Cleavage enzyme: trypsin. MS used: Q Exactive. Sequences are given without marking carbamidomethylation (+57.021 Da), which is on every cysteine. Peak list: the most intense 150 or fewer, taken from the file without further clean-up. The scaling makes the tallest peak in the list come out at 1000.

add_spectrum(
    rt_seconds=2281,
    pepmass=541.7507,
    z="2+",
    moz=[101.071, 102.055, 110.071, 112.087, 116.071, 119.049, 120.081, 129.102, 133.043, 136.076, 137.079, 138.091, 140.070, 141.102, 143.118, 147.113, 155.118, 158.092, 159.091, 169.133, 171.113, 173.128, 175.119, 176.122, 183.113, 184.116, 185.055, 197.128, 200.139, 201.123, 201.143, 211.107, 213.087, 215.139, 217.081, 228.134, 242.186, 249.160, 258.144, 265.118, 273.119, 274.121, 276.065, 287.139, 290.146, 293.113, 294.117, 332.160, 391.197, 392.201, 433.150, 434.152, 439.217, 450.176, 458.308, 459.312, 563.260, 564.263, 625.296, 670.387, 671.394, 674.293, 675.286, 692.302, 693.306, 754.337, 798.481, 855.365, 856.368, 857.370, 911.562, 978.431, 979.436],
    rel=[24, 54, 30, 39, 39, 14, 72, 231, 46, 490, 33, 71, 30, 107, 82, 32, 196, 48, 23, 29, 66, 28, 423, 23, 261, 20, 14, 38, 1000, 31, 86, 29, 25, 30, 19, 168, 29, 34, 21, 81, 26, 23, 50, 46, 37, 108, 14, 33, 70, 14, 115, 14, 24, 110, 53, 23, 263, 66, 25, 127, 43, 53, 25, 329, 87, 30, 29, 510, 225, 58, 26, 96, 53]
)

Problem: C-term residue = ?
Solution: That is arginine (R).

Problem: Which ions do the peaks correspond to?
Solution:
- 175.119: y1 +R
- 290.146: y2 +D
- 450.176: y3 +C
- 563.260: y4 +I
- 692.302: y5 +E
- 855.365: y6 +Y
- 228.134: b2 +NL
- 391.197: b3 +Y
- 158.092: y1-NH3
- 273.119: y2-NH3
- 433.150: y3-NH3
- 674.293: y5-H2O
- 211.107: b2-NH3
- 200.139: a2
- 265.118: internal YE-CO
- 274.121: internal IC
- 276.065: internal CD
- 293.113: internal YE
- 102.055: immonium E
- 112.087: immonium R-NH3
- 133.043: immonium C(cam)
- 136.076: immonium Y
- 137.079: immonium Y M+1
- 176.122: y1 M+1
- 201.143: a2 M+1
- 294.117: internal YE M+1
- 392.201: b3 M+1
- 434.152: y3-NH3 M+1
- 564.263: y4 M+1
- 693.306: y5 M+1
- 856.368: y6 M+1
- 857.370: y6 M+2

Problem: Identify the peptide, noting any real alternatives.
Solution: NLYEICDR (99%)